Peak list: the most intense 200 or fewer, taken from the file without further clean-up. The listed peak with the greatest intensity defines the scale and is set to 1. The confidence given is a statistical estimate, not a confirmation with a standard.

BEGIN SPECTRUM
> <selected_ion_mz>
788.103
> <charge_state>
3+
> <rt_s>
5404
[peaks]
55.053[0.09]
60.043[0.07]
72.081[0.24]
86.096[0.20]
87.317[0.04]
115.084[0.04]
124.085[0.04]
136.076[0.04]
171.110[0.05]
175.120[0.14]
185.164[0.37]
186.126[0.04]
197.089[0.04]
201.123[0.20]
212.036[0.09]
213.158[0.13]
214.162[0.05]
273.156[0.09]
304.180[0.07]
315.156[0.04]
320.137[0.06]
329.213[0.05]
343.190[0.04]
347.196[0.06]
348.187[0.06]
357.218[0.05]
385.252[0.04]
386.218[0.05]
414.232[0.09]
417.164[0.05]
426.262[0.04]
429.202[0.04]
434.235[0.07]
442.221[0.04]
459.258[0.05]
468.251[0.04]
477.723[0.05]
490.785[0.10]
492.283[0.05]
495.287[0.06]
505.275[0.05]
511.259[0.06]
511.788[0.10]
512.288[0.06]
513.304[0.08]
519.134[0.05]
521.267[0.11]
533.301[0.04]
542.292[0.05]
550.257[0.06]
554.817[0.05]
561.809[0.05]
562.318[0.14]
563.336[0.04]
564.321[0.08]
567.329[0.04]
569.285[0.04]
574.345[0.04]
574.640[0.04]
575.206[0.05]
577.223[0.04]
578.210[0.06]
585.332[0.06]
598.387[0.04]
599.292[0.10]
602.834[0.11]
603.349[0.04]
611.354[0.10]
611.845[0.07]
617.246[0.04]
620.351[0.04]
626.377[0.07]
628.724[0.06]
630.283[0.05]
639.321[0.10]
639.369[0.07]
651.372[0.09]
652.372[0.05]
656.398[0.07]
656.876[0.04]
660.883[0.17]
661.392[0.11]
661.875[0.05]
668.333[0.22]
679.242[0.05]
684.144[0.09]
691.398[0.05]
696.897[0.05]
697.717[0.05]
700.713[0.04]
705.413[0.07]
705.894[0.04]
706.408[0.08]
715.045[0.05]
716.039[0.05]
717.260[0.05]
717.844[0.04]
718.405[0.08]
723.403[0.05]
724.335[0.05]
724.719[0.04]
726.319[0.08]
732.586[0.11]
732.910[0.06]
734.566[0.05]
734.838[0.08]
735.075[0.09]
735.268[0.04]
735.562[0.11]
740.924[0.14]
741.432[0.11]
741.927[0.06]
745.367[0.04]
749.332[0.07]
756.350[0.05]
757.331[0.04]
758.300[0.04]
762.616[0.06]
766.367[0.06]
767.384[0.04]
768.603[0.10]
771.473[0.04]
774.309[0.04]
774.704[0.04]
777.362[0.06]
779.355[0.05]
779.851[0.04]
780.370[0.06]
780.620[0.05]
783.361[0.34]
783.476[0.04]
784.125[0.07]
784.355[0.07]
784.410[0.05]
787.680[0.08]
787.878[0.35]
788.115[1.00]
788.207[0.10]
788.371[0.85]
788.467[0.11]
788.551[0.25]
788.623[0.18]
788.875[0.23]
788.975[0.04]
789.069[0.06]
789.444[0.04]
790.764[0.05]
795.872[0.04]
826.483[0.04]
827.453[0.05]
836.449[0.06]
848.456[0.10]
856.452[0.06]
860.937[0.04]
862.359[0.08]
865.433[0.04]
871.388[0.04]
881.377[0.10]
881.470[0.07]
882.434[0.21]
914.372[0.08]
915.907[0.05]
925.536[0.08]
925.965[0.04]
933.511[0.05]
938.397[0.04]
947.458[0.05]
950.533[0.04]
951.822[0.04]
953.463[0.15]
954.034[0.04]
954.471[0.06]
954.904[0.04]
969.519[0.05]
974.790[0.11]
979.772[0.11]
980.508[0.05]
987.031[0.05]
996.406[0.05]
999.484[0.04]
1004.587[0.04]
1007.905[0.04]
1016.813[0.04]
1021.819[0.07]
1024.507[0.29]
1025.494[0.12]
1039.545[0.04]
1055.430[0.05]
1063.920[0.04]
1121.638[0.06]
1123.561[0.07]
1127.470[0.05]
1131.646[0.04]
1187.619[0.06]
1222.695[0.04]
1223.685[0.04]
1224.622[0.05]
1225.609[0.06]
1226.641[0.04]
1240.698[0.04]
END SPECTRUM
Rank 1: VLGSGVLQK[+43.0058]NVTVAAVDFSSTAR (0.90)
PTMs: carbamylation on K9; Molecular formula: C102H172N30O34; Calculated monoisotopic mass: 2361.2652 Da; Matched intensity: 28%; Bond coverage: 17 of 22; Protein match: Large ribosomal subunit protein eL18 (rpl18A, I3R8A5); Residues: 65-87; Protein's organism: Haloferax mediterranei; Neutral mass: 2361.287 Da; Order not fixed by the main ion series: V1-L2, G3-S4, Q8-K9, N10-V11, T21-A22
Matched peaks: 175.120 -> y1 | 347.196 -> y3 | 434.235 -> y4 | 521.267 -> y5 | 668.333 -> y6 | 783.361 -> y7 | 882.434 -> y8 | 953.463 -> y9 | 1024.507 -> y10 | 1123.561 -> y11 | 1224.622 -> y12 | 213.158 -> b2 | 357.218 -> b4 | 414.232 -> b5 | 513.304 -> b6 | 626.377 -> b7 | 925.536 -> b9 | 620.351 -> b12 2+ | 705.413 -> b14 2+ | 740.924 -> b15 2+ | 495.287 -> b6-H2O | 511.788 -> b10-NH3 2+ | 1121.638 -> b11-NH3 | 1222.695 -> b12-NH3 | 611.354 -> b12-H2O 2+ | 611.845 -> b12-NH3 2+ | 660.883 -> b13-H2O 2+ | 696.897 -> b14-NH3 2+ | 185.164 -> a2 | 598.387 -> a7 | 201.123 -> int VT | 60.043 -> Imm-S | 72.081 -> Imm-V | 86.096 -> Imm-L/I | 214.162 -> b2 isotope | 512.288 -> b10-NH3 2+ isotope | 741.432 -> b15 2+ isotope | 741.927 -> b15 2+ 2nd isotope | 954.471 -> y9 isotope

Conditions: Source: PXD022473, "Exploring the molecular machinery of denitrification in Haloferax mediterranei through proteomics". Origin (species): Haloferax mediterranei ATCC 33500. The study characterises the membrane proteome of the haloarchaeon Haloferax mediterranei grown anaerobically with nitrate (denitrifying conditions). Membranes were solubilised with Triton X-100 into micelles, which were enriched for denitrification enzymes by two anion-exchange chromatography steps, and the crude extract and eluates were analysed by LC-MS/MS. Experimental condition: strain: R-4 (ATCC 33500); material: membrane fraction (detergent micelles); genotype: wild type; treatment: anaerobic with 50 mM nitrate (denitrifying); time: 6 days anaerobic incubation; medium: 20% salt water with 0.5% yeast extract; extract: Triton X-100 solubilised membrane proteins; method: reversed-phase peptide LC, positive ESI QTOF, Auto MS/MS. The sample was digested using trypsin. The fragmentation method was CID.